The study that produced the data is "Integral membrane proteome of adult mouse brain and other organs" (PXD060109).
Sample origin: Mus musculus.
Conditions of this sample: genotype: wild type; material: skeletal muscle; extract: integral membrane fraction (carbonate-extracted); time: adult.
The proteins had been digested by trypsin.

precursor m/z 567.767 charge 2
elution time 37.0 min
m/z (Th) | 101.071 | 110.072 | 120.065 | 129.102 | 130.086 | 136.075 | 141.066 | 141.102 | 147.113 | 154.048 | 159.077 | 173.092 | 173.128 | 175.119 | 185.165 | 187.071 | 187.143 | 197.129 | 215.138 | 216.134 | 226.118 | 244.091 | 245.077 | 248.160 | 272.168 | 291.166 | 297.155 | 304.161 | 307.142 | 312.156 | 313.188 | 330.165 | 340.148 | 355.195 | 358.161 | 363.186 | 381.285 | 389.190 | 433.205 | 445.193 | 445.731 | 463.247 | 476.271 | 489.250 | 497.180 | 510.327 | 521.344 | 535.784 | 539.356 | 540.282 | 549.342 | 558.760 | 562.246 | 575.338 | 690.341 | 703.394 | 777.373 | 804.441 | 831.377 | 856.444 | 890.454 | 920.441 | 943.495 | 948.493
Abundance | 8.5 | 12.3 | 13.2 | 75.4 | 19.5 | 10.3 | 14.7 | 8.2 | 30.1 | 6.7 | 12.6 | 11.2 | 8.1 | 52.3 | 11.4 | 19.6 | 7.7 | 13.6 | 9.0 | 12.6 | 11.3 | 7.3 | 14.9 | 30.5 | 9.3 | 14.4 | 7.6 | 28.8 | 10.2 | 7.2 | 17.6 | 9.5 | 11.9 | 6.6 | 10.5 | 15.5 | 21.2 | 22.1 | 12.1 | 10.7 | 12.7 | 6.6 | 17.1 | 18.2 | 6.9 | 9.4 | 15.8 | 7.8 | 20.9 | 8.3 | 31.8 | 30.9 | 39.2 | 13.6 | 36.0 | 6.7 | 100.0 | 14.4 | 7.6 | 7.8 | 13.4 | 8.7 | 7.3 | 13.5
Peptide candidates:
1. (+27.99)-ESLSKEEER	0.85
2. other	0.15
Molecular formula: C45H75N13O21
Calculated monoisotopic mass: 1133.5200 Da
Explained intensity: 40%
Bond coverage: 8 of 8
Observed mass: 1133.519 Da
Stretches of unproven order: none
Explained peaks:
mz,ion
175.119,y(1)
245.077,b(2)
304.161,y(2)
330.165,a(3)
340.148,b(3)-H2O
358.161,b(3)
389.190,y(6)²⁺
433.205,y(3)
445.193,b(4)
445.731,y(7)²⁺
489.250,y(8)²⁺
558.760,parent-H2O²⁺
562.246,y(4)
690.341,y(5)
777.373,y(6)
831.377,b(7)
890.454,y(7)